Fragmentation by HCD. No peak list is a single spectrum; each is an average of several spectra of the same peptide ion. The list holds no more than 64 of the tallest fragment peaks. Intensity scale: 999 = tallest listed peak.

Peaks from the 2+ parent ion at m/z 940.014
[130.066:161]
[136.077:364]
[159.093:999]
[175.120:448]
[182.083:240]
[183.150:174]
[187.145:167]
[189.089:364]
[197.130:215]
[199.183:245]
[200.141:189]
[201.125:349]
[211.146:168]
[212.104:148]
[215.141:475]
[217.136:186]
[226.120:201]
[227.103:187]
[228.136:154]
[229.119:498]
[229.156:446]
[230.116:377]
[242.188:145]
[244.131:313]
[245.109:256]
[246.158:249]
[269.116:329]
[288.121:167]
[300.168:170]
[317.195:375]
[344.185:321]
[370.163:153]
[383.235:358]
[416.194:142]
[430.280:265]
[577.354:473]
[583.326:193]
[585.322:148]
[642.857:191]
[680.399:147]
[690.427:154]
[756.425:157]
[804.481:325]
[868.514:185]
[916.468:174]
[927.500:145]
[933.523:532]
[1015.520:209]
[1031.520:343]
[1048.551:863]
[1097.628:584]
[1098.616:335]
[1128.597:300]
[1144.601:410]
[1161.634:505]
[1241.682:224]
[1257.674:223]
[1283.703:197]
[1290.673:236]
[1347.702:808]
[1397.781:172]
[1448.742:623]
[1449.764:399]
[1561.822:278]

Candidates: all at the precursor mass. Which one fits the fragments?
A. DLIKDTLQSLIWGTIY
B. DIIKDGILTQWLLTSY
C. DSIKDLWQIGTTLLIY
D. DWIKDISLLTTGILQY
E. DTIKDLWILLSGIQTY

B, namely DIIKDGILTQWLLTSY. For the b and y ions, the match counts are 4 for A, 8 for B, 2 for C, 1 for D and 2 for E.

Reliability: 0.99
Labelled peaks:
136.077 → immonium Y
159.093 → immonium W
182.083 → y1
201.125 → a2
229.119 → b2
269.116 → y2
370.163 → y3
416.194 → internal TQW
585.322 → b5
868.514 → b8
1097.628 → b10
1098.616 → b10 M+1
1283.703 → b11